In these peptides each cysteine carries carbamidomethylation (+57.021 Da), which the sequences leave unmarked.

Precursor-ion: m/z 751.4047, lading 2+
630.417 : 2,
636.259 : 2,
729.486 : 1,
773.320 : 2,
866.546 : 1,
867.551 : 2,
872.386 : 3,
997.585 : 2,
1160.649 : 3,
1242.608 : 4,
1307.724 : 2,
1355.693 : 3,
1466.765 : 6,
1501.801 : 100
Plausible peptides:
#1 GHFYMHVGSLLLK | near certain
Modifications: none
Elemental formula: C71H108N18O16S
Intensity explained: 94%
Cleavages seen: 8 of 12
Source protein: E3 SUMO-protein ligase RanBP2 (Ranbp2, Q9ERU9)
Taxon: Mus musculus
Observed mass: 1500.795 Da
Assigned peaks: 630.417 y6; 636.259 b5; 729.486 y7; 773.320 b6; 866.546 y8; 872.386 b7; 997.585 y9; 1160.649 y10; 1242.608 b11; 1307.724 y11; 1355.693 b12; 1501.801 precursor

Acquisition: In terms of species, the sample is from Mus musculus. The sample: material: kidney. The digesting enzyme was trypsin. Instrument = timsTOF Pro. Fragments with a clear isotope pattern were recalculated as singly charged ions.